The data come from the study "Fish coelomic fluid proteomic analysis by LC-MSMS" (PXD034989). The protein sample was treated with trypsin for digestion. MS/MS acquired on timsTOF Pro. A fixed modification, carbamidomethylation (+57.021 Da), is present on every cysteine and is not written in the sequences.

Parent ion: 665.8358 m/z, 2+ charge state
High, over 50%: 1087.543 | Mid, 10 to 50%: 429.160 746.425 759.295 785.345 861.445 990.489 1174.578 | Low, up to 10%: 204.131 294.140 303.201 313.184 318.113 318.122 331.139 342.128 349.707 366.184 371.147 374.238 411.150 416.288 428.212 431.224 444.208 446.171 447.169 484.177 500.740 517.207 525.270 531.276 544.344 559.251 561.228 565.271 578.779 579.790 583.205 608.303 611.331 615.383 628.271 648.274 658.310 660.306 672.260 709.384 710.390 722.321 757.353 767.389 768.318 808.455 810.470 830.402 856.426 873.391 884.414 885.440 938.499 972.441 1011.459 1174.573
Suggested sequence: GVSPEDMAQLVGK
P(correct): 99%
Competing matches: none in contention
Chemical formula: C56H95N15O20S
Matched intensity: 63%
Cleavages seen: 10 of 12
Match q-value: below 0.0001
Labelled peaks: y2 204.131; y3 303.201; y4 416.288; y5 544.344; y6 615.383; y7 746.425; y8 861.445; y8++ 431.224; y9 990.489; y10 1087.543; y11 1174.578; y11-H2O++ 578.779; b10-NH3 1011.459; internal-AQL 313.184; internal-DMA 318.113; internal-PED 342.128; internal-SPED 429.160; internal-DMAQ 446.171; internal-PEDMAQ 672.260